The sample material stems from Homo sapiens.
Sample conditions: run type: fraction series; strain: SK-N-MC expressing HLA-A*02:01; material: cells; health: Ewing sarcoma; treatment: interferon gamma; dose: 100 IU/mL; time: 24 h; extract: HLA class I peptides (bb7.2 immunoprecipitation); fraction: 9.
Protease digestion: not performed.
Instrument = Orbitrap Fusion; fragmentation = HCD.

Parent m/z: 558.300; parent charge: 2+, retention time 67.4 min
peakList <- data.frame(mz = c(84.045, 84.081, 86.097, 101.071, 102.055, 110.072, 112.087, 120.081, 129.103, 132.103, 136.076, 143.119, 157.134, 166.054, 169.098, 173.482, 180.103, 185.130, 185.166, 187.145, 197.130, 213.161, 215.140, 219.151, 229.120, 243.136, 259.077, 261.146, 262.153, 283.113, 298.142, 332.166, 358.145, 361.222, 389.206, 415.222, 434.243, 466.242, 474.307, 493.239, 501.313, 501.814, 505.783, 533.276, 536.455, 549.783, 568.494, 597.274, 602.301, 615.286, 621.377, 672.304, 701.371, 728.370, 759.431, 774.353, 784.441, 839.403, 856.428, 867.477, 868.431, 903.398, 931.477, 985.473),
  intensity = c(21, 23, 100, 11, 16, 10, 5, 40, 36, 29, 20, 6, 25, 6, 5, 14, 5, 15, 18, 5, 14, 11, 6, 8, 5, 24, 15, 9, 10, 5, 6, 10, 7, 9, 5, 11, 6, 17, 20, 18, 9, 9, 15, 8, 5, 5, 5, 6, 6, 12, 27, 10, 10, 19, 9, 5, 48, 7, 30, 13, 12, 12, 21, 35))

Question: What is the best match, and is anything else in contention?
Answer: ALM(ox)YFIVRS (confidence 99%)

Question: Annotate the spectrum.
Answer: imm. L/I at 86.097 | y6 at 784.441 | imm. F at 120.081 | y5 at 621.377 | a2 at 157.134 | y7 at 931.477 | imm. Y at 136.076 | y4 at 474.307 | y7(2+) at 466.242 | b8(2+) at 505.783 | b2 at 185.130 | y7-CH4SO at 867.477 | y2 at 262.153 | b3 at 332.166 | y3 at 361.222 | y7-CH4SO(2+) at 434.243 | imm. R-NH3 at 112.087